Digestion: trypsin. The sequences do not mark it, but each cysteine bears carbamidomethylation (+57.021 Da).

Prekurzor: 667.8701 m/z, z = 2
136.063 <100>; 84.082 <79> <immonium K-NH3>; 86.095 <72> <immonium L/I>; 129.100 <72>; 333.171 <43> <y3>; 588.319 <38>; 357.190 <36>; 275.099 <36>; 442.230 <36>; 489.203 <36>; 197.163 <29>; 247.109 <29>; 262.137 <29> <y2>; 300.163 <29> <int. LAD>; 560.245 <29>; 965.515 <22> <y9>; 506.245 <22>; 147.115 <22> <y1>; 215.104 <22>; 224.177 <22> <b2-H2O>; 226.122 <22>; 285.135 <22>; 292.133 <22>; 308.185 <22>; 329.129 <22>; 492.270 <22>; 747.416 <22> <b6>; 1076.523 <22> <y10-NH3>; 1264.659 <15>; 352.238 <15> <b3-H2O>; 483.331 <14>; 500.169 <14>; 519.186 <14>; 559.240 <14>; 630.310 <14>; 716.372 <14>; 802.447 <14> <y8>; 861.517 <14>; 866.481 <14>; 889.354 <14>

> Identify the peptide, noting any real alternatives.
KLQYVDAALADK
Probability correct: 99%

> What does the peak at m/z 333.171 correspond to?
The ion y3 accounts for m/z 333.171: the last 3 residues (ADK), charge 1+.

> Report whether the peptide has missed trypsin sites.
1, after K1.